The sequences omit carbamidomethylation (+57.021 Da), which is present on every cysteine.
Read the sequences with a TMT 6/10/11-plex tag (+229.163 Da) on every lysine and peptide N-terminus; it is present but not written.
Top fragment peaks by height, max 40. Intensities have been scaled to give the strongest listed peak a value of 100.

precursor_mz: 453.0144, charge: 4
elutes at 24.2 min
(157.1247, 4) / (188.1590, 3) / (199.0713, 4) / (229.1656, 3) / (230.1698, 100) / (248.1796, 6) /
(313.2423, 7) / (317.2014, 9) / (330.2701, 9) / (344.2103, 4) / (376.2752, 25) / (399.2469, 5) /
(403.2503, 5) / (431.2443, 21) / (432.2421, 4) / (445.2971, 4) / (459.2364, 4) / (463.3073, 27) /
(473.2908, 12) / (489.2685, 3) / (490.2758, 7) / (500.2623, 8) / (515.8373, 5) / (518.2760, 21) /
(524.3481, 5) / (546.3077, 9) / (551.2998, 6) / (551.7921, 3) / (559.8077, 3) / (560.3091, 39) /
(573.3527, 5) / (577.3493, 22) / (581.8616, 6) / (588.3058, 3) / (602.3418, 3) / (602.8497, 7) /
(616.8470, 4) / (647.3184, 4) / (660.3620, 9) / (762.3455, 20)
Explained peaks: intact tag at 230.17, b6²⁺ at 560.31, y2 at 463.31, y1 at 376.28, y3 at 577.35, b3 at 518.28, b2 at 431.24, b5 at 762.35, int. DK at 473.29, b1 at 317.20, b3-H2O at 500.26, y6²⁺ at 581.86, b6-H2O²⁺ at 551.30, y5²⁺ at 524.35, y6-NH3²⁺ at 573.35, y5-NH3²⁺ at 515.84, a2 at 403.25, b4 at 647.32, y2-H2O at 445.30, b7²⁺ at 616.85, b6-NH3²⁺ at 551.79
Call: SNSEDKLNSK (confident)
Mods: only the fixed ones; Elemental formula: C68[13C]12H136N17[15N]3O26; Calculated monoisotopic mass: 1808.0248 Da; Precursor error: +2.0 ppm; Backbone bonds with an ion: 9 of 9; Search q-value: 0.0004; Taxon: Homo sapiens; Measured neutral mass: 1808.028 Da; Residues whose order the peaks leave open: none

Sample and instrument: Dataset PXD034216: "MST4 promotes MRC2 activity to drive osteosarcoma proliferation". Species: Homo sapiens. Recorded for this sample: strain: SaOS-2; material: osteosarcoma cells; tmt mix: MST4 overexpression and empty vector control, three replicates each. Proteins were digested with trypsin. Tandem mass spectra were obtained on Orbitrap Fusion by means of HCD fragmentation.